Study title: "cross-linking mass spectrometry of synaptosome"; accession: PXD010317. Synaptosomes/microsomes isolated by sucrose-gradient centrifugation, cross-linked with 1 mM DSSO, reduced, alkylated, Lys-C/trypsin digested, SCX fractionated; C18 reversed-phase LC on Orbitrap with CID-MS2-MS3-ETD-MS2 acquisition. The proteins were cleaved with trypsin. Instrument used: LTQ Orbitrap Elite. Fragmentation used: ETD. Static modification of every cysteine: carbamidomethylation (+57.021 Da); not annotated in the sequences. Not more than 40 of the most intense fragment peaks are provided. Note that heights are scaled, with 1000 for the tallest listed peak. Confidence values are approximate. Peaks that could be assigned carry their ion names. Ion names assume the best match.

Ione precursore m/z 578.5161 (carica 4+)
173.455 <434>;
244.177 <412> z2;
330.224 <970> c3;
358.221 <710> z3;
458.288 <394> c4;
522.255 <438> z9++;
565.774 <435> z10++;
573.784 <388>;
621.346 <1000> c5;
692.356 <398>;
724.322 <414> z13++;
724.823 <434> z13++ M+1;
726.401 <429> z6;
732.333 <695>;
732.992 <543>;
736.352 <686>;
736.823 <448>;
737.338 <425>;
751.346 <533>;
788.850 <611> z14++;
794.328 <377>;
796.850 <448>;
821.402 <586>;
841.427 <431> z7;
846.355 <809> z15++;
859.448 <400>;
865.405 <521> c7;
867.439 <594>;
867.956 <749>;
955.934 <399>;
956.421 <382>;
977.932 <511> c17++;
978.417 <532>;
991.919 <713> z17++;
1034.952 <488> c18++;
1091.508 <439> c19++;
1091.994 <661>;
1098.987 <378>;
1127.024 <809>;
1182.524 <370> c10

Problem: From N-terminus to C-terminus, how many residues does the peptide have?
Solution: 20 residues.

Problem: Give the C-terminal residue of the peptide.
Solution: K (lysine).

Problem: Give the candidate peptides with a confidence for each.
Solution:
1) VRGQYDEMGESMADDPRNLK (high)

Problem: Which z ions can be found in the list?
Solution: z2, z3, z6, z7, z9, z10, z13, z14, z15 and z17.